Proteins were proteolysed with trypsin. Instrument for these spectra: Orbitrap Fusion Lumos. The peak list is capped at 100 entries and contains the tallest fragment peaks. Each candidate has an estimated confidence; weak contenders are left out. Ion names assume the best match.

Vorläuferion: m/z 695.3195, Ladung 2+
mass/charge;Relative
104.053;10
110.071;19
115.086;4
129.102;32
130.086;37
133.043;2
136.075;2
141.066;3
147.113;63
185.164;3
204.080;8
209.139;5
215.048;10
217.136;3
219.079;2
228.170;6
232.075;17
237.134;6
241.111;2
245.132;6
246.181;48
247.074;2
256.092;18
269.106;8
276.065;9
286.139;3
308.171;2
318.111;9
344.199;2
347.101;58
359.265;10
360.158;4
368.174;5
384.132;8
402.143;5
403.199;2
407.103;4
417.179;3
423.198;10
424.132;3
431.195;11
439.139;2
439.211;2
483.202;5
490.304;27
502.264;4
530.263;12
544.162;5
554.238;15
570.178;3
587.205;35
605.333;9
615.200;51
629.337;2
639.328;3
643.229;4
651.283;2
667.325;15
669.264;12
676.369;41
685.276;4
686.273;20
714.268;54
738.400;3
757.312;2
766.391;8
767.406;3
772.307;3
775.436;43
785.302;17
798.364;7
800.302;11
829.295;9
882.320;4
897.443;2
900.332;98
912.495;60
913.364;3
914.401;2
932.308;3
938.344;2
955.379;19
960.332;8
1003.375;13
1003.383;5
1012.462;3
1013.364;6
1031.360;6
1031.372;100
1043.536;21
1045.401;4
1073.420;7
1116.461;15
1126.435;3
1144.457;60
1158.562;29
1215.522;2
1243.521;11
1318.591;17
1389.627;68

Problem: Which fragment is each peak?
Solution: 147.11 (y(1) +K), 246.18 (y(2) +V), 359.27 (y(3) +L), 490.30 (y(4) +M), 605.33 (y(5) +D), 676.37 (y(6) +A), 775.44 (y(7) +V), 912.50 (y(8) +H), 1043.54 (y(9) +M), 1158.56 (y(10) +D), 1318.59 (y(11) +C(+57.02)), 232.08 (b(2) +AC(+57.02)), 347.10 (b(3) +D), 615.20 (b(5) +MH), 714.27 (b(6) +V), 785.30 (b(7) +A), 900.33 (b(8) +D), 1031.37 (b(9) +M), 1144.46 (b(10) +L), 1243.52 (b(11) +V), 129.10 (y(1)-H2O), 130.09 (y(1)-NH3), 228.17 (y(2)-H2O), 651.28 (y(11)-NH3++), 882.32 (b(8)-H2O), 1013.36 (b(9)-H2O), 204.08 (a(2)), 587.21 (a(5)), 686.27 (a(6)), 757.31 (a(7)), 1003.38 (a(9)), 1116.46 (a(10)), 1215.52 (a(11)), 1389.63 (parent), 209.14 (internal HV-CO), 217.14 (internal ML-CO), 219.08 (internal DM-CO), 237.13 (internal HV), 241.11 (internal MH-CO), 245.13 (internal ML), 247.07 (internal DM), 269.11 (internal MH), 276.07 (internal C(+57.02)D), 286.14 (internal VAD), 308.17 (internal HVA), 318.11 (internal ADM), 344.20 (internal MLV), 360.16 (internal DML), 368.17 (internal MHV), 384.13 (internal DMH), 407.10 (internal C(+57.02)DM), 417.18 (internal VADM), 423.20 (internal HVAD), 431.20 (internal ADML), 439.21 (internal MHVA), 483.20 (internal DMHV), 544.16 (internal C(+57.02)DMH), 104.05 (M immonium), 110.07 (H immonium), 133.04 (C(cam) immonium)

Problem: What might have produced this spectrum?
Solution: AC(+57.02)DMHVADMLVK - secure, 99%